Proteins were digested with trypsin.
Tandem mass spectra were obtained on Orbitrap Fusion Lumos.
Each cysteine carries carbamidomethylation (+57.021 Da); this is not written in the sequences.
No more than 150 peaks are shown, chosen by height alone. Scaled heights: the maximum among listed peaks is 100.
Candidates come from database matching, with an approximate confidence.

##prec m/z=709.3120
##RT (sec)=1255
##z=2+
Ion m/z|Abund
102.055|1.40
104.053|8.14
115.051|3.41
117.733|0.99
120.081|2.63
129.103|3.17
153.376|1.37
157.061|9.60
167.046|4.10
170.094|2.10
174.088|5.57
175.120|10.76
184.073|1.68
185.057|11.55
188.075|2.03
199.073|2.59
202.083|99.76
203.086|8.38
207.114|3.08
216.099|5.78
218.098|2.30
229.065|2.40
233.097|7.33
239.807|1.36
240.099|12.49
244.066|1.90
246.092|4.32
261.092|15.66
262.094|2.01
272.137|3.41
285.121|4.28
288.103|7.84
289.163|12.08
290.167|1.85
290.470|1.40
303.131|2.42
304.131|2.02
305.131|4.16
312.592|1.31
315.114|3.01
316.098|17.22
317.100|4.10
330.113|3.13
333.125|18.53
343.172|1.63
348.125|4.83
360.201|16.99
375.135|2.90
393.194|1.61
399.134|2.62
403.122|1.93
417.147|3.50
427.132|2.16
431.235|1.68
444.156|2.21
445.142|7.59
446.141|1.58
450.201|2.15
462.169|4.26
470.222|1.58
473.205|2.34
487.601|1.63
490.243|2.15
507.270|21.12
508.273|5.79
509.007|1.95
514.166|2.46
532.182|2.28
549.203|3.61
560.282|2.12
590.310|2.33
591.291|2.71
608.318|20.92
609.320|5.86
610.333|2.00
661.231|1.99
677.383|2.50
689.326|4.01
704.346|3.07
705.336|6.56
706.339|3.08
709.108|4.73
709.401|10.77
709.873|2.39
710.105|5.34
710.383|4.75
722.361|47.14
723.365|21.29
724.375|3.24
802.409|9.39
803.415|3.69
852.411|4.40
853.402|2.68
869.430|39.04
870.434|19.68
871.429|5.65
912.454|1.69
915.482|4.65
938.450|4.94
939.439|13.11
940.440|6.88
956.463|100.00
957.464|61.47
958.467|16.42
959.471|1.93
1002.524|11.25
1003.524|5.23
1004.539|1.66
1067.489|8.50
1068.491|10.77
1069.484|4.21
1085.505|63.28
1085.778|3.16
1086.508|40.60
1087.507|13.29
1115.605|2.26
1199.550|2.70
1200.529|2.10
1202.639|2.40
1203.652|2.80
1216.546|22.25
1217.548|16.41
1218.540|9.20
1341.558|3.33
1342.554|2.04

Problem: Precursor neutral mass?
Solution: Using (m/z − 1.00728) × 2, the mass is 1416.609 Da.

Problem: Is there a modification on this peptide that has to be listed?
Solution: No modification to report.

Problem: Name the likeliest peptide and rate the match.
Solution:
1. SNMESFNTFANR (99%)

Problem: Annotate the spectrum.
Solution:
ion	m/z
y1+	175.120
y2+	289.163
y3+	360.201
y4+	507.270
y5+	608.318
y6+	722.361
y7+	869.430
y8+	956.463
y9+	1085.505
y10+	1216.546
b2+	202.083
b3+	333.125
b4+	462.169
b5+	549.203
y2-NH3+	272.137
y3-NH3+	343.172
y4-NH3+	490.243
y5-H2O+	590.310
y5-NH3+	591.291
y6-H2O+	704.346
y6-NH3+	705.336
y7-NH3+	852.411
y8-H2O+	938.450
y8-NH3+	939.439
y8-NH3++	470.222
y9-H2O+	1067.489
b2-H2O+	184.073
b2-NH3+	185.057
b3-H2O+	315.114
b3-NH3+	316.098
b4-H2O+	444.156
b4-NH3+	445.142
a2+	174.088
a3+	305.131
int. NT	216.099
int. NM-CO	218.098
int. ME-CO	233.097
int. NM	246.092
int. ME	261.092
int. MES-H2O	330.113
int. MES	348.125
int. NME	375.135
int. SFNT	450.201
imm(E)	102.055
imm(M)	104.053
imm(F)	120.081
b2+ iso1	203.086
int. ME iso1	262.094
y2+ iso1	290.167
b3-NH3+ iso1	317.100
y4+ iso1	508.273
y5+ iso1	609.320
y6-NH3+ iso1	706.339
y6+ iso1	723.365
y6+ iso2	724.375
y7+ iso1	870.434
y7+ iso2	871.429
y8-NH3+ iso1	940.440
y8+ iso1	957.464
y8+ iso2	958.467
y8+ iso3	959.471
y9-H2O+ iso1	1068.491
y9+ iso1	1086.508
y9+ iso2	1087.507
y10+ iso1	1217.548
y10+ iso2	1218.540